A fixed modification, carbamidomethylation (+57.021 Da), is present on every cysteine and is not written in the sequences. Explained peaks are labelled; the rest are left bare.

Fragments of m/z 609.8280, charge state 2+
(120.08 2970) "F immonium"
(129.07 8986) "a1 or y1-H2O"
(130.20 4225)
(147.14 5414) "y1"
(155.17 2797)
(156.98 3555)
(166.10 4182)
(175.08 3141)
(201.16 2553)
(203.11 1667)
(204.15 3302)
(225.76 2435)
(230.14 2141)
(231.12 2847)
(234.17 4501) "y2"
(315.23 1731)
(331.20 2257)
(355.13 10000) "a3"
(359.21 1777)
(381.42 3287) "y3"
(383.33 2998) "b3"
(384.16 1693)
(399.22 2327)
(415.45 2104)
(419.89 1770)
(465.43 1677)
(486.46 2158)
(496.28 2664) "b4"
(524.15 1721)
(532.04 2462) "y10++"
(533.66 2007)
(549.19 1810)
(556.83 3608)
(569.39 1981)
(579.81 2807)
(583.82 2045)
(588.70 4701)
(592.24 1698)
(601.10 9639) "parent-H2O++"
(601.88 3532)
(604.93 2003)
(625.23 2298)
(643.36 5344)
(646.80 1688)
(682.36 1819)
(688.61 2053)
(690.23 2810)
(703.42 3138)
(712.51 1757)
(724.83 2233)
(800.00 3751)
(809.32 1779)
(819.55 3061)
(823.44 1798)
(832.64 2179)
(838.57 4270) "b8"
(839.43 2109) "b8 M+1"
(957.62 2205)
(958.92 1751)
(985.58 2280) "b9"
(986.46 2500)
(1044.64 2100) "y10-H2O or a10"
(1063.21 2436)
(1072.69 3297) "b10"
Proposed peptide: RPEIAAAEFSK
Conf.: 99%
Lower-ranked matches: nothing close
Matched intensity: 35%
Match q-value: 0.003
Protein: AAA family ATPase (BK022_17935, A0A1S1P4R8)
Position in protein: 330-340
Precursor neutral mass: 1217.641 Da

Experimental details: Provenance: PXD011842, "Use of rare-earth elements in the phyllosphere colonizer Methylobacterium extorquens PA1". Source species: Methylorubrum extorquens PA1. Conditions of this sample: strain: PA1; material: bacterial cells. Digestion: trypsin. Measured on Orbitrap Fusion (HCD). Fragment tolerance: 0.5 m/z.